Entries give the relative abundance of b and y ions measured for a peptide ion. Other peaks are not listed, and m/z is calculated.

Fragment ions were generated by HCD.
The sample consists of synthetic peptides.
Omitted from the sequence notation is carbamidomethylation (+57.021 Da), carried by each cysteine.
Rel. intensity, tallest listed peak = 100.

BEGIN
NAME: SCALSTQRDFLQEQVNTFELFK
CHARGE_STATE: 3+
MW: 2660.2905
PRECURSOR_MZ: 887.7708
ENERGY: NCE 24
|M/Z|RA|Ion|
|---:|---:|---:|
|147.113|16|y1|
|248.070|58|b2|
|294.181|19|y2|
|319.107|98|b3|
|407.265|16|y3|
|432.191|30|b4|
|510.232|4|b9++|
|519.223|10|b5|
|536.308|11|y4|
|563.301|5|y9++|
|583.767|19|b10++|
|620.271|1|b6|
|627.822|6|y10++|
|640.309|19|b11++|
|683.376|11|y5|
|691.851|8|y11++|
|704.338|32|b12++|
|748.329|2|b7|
|748.393|5|y12++|
|768.859|35|b13++|
|784.424|19|y6|
|821.927|2|y13++|
|832.888|39|b14++|
|882.423|48|b15++|
|898.467|99|y7|
|904.431|6|b8|
|939.444|2|b16++|
|957.491|11|y15++|
|989.968|9|b17++|
|997.535|62|y8|
|1019.457|9|b9|
|1021.521|14|y16++|
|1072.045|39|y17++|
|1115.561|100|y18++|
|1125.594|41|y9|
|1166.526|24|b10|
|1172.103|51|y19++|
|1207.621|58|y20++|
|1254.636|48|y10|
|1279.610|41|b11|
|1382.695|21|y11|
|1407.669|16|b12|
|1495.779|6|y12|
|1536.711|9|b13|
|1664.770|1|b14|
END

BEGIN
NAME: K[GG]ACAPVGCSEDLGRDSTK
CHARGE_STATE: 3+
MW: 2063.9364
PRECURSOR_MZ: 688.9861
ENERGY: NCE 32
|M/Z|RA|Ion|
|---:|---:|---:|
|147.113|7|y1|
|248.160|3|y2|
|314.182|16|b2|
|321.655|4|b5++|
|335.193|8|y3|
|371.189|1|b6++|
|388.717|9|y7++|
|399.700|2|b7++|
|446.230|3|y8++|
|450.219|2|y4|
|474.213|11|b3|
|510.751|2|y9++|
|545.250|25|b4|
|554.267|5|y10++|
|606.321|2|y5|
|634.283|5|y11++|
|642.303|2|b5|
|662.794|20|y12++|
|712.328|8|y13++|
|741.371|9|b6|
|760.854|100|y14++|
|776.426|19|y7|
|796.373|36|y15++|
|798.393|5|b7|
|865.883|2|b15++|
|876.388|56|y16++|
|891.453|12|y8|
|911.907|24|y17++|
|958.423|2|b8|
|1020.496|8|y9|
|1107.528|14|y10|
|1267.558|5|y11|
|1289.525|2|b11|
|1324.580|22|y12|
|1423.648|3|y13|
|1520.701|8|y14|
END

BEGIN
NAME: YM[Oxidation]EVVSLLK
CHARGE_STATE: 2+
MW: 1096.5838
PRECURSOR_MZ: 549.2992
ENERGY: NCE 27
|M/Z|RA|Ion|
|---:|---:|---:|
|147.113|11|y1|
|260.197|6|y2|
|311.106|33|b2|
|373.281|2|y3|
|440.149|11|b3|
|460.313|14|y4|
|467.768|19|y8++|
|539.217|7|b4|
|559.381|20|y5|
|638.285|3|b5|
|658.450|20|y6|
|725.317|2|b6|
|787.492|100|y7|
|838.401|2|b7|
|934.528|19|y8|
|951.486|2|b8|
END

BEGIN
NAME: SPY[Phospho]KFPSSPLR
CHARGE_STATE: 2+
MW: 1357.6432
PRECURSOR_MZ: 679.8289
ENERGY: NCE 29
|M/Z|RA|Ion|
|---:|---:|---:|
|175.119|6|y1|
|185.092|6|b2|
|385.256|7|y3|
|428.122|6|b3|
|466.272|2|y8++|
|472.288|4|y4|
|556.217|31|b4|
|559.320|5|y5|
|587.786|14|y9++|
|636.313|31|y10++|
|656.373|100|y6|
|703.285|43|b5|
|800.338|3|b6|
|803.441|45|y7|
|887.370|1|b7|
|931.536|18|y8|
|974.402|2|b8|
|1174.566|10|y9|
|1184.539|2|b10|
END

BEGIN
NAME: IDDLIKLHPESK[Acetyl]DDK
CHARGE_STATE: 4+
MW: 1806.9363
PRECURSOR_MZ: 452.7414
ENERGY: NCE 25
|M/Z|RA|Ion|
|---:|---:|---:|
|147.113|2|y1|
|229.118|2|b2|
|262.140|9|y2|
|344.145|4|b3|
|430.703|22|y7++|
|457.229|2|b4|
|474.779|2|b8++|
|488.940|4|y12+++|
|516.275|1|b13+++|
|527.282|6|y13+++|
|555.775|1|y9++|
|565.625|100|y14+++|
|619.822|5|y10++|
|634.304|3|y5|
|676.364|5|y11++|
|732.906|2|y12++|
|763.347|1|y6|
|860.400|3|y7|
END

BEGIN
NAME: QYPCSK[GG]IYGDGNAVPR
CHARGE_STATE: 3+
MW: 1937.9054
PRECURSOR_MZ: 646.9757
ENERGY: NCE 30
|M/Z|RA|Ion|
|---:|---:|---:|
|175.119|9|y1|
|272.172|37|y2|
|292.129|19|b2|
|371.240|16|y3|
|439.695|3|b6++|
|442.277|16|y4|
|474.730|8|y9++|
|556.320|10|y5|
|613.342|42|y6|
|728.369|23|y7|
|775.873|4|y13++|
|785.390|100|y8|
|824.399|90|y14++|
|948.453|87|y9|
|1061.537|22|y10|
|1390.707|7|y12|
END

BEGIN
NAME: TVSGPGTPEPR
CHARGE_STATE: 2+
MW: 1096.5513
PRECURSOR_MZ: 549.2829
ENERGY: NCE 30
|M/Z|RA|Ion|
|---:|---:|---:|
|175.119|3|y1|
|201.123|32|b2|
|272.172|15|y2|
|288.155|5|b3|
|345.177|2|b4|
|377.198|24|y7++|
|405.709|4|y8++|
|449.225|4|y9++|
|498.267|31|y4|
|498.759|2|y10++|
|599.315|5|y5|
|600.299|2|b7|
|656.336|8|y6|
|753.389|26|y7|
|810.410|19|y8|
|897.442|100|y9|
END

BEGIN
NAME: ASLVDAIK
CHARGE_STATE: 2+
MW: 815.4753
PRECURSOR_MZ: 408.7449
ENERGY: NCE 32
|M/Z|RA|Ion|
|---:|---:|---:|
|147.113|33|y1|
|159.076|35|b2|
|260.197|27|y2|
|272.160|7|b3|
|273.168|2|y5++|
|329.710|2|y6++|
|331.234|33|y3|
|371.229|18|b4|
|446.261|62|y4|
|486.256|11|b5|
|545.329|100|y5|
|658.413|55|y6|
|745.445|33|y7|
END

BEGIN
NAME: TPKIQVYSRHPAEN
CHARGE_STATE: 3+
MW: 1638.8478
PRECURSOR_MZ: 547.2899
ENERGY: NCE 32
|M/Z|RA|Ion|
|---:|---:|---:|
|133.061|27|y1|
|199.108|16|b2|
|262.103|12|y2|
|284.676|3|b5++|
|327.203|10|b3|
|333.140|3|y3|
|334.211|2|b6++|
|405.696|3|y7++|
|430.193|37|y4|
|440.287|9|b4|
|487.228|2|y8++|
|536.762|3|y9++|
|537.309|21|b9++|
|567.252|3|y5|
|568.345|12|b5|
|600.791|8|y10++|
|605.838|100|b10++|
|654.365|11|b11++|
|657.333|18|y11++|
|667.414|14|b6|
|689.883|34|b12++|
|721.381|30|y12++|
|723.353|3|y6|
|754.404|18|b13++|
|769.907|14|y13++|
|810.385|17|y7|
|973.449|15|y8|
|1072.517|5|y9|
|1073.610|7|b9|
|1200.576|2|y10|
|1210.669|3|b10|
END

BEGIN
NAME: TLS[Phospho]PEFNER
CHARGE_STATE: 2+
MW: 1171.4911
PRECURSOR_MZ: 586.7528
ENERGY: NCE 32
|M/Z|RA|Ion|
|---:|---:|---:|
|175.119|10|y1|
|215.139|29|b2|
|304.162|3|y2|
|382.137|10|b3|
|396.188|44|y6++|
|418.204|13|y3|
|565.273|61|y4|
|694.315|28|y5|
|791.368|100|y6|
|958.367|11|y7|
END

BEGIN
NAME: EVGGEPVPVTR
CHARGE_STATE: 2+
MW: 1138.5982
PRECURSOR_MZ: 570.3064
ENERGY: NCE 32
|M/Z|RA|Ion|
|---:|---:|---:|
|175.119|3|y1|
|229.118|7|b2|
|276.167|2|y2|
|334.708|6|y6++|
|343.161|3|b4|
|472.204|3|b5|
|472.288|40|y4|
|571.356|3|y5|
|668.409|100|y6|
|797.452|4|y7|
|854.473|6|y8|
|911.495|44|y9|
END

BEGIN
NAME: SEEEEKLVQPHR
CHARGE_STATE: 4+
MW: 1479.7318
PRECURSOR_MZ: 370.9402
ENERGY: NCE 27
|M/Z|RA|Ion|
|---:|---:|---:|
|175.119|12|y1|
|205.119|16|y3++|
|217.082|12|b2|
|269.148|2|y4++|
|312.178|10|y2|
|318.682|1|y5++|
|336.198|2|y8+++|
|346.124|1|b3|
|375.224|3|y6++|
|409.231|100|y3|
|422.226|2|y10+++|
|439.272|5|y7++|
|475.167|1|b4|
|503.793|5|y8++|
|537.289|17|y4|
|568.315|5|y9++|
|632.836|2|y10++|
|636.358|8|y5|
|749.442|5|y6|
|845.389|3|b7|
END

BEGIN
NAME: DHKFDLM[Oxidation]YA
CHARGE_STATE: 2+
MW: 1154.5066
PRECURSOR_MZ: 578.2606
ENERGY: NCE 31
|M/Z|RA|Ion|
|---:|---:|---:|
|253.093|90|b2|
|253.118|100|y2|
|322.145|2|b5++|
|378.687|12|b6++|
|381.188|12|b3|
|400.154|15|y3|
|452.205|29|b7++|
|520.747|5|y8++|
|528.257|17|b4|
|533.737|7|b8++|
|643.283|27|b5|
|756.367|32|b6|
|903.403|71|b7|
END

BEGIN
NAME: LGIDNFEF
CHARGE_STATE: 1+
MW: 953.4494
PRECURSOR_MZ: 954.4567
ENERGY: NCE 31
|M/Z|RA|Ion|
|---:|---:|---:|
|171.113|30|b2|
|284.197|20|b3|
|295.129|15|y2|
|399.224|100|b4|
|442.197|12|y3|
|513.267|39|b5|
|660.335|42|b6|
|789.378|12|b7|
END